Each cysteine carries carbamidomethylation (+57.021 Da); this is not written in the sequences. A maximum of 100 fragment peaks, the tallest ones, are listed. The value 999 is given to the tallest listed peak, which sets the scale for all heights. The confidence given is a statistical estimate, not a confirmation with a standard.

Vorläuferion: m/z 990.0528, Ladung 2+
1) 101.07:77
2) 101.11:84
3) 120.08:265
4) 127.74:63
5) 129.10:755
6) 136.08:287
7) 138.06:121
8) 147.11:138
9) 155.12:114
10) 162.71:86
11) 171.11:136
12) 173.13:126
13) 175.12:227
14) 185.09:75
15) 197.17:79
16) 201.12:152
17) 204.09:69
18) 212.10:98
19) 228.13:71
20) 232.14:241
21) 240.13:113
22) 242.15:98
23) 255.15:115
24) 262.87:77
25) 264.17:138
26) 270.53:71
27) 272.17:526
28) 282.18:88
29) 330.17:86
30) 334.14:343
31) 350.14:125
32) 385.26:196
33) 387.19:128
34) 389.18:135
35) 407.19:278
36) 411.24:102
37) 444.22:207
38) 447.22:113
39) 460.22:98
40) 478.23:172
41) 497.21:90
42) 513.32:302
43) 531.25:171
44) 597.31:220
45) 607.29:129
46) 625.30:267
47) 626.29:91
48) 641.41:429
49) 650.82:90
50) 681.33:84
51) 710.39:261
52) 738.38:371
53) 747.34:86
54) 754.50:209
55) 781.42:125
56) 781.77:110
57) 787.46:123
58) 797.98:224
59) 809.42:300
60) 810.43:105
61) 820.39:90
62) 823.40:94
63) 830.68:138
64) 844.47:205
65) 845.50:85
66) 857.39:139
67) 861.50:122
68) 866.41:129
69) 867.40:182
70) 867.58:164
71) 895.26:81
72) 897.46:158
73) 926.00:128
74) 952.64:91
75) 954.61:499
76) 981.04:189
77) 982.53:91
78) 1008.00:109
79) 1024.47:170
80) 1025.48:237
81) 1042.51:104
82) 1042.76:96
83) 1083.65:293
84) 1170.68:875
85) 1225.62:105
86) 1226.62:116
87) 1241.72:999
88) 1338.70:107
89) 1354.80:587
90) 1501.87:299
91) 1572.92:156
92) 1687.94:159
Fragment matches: 175.12: y1 +R | 272.17: y2 +P | 385.26: y3 +I | 513.32: y4 +Q | 641.41: y5 +K | 754.50: y6 +I | 867.58: y7 +L | 954.61: y8 +S | 1083.65: y9 +E | 1170.68: y10 +S | 1241.72: y11 +A | 1354.80: y12 +L | 1501.87: y13 +F | 1572.92: y14 +A | 1687.94: y15 +D | 844.47: y15^2+ | 926.00: y16^2+ +Y | 407.19: b3 +KYD | 478.23: b4 +A | 625.30: b5 +F | 738.38: b6 +L | 809.42: b7 +A | 1025.48: b9 +SE | 1225.62: b11 +SL | 1338.70: b12 +I | 255.15: y2-NH3 | 389.18: b3-H2O | 460.22: b4-H2O | 607.29: b5-H2O | 101.11: a1 | 264.17: a2 | 597.31: a5 | 710.39: a6 | 781.42: a7 | 981.04: parent-H2O^2+ | 173.13: internal SL-CO | 201.12: internal SL | 242.15: internal QI | 330.17: internal ESL | 334.14: internal DAF | 350.14: internal YDA | 447.22: internal DAFL | 497.21: internal YDAF | 101.07: immonium Q | 120.08: immonium F | 136.08: immonium Y | 1226.62: b11 M+1
Potential peptides: {"KYDAFLASESLIKQIPR": "very strong"}
Mods: none
Taxon: Homo sapiens
Residues the ladder does not order: none

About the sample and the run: The sample under study is from Homo sapiens. Proteins were subjected to digestion with trypsin. Mass spectrometer Orbitrap Exploris 240, fragmentation HCD.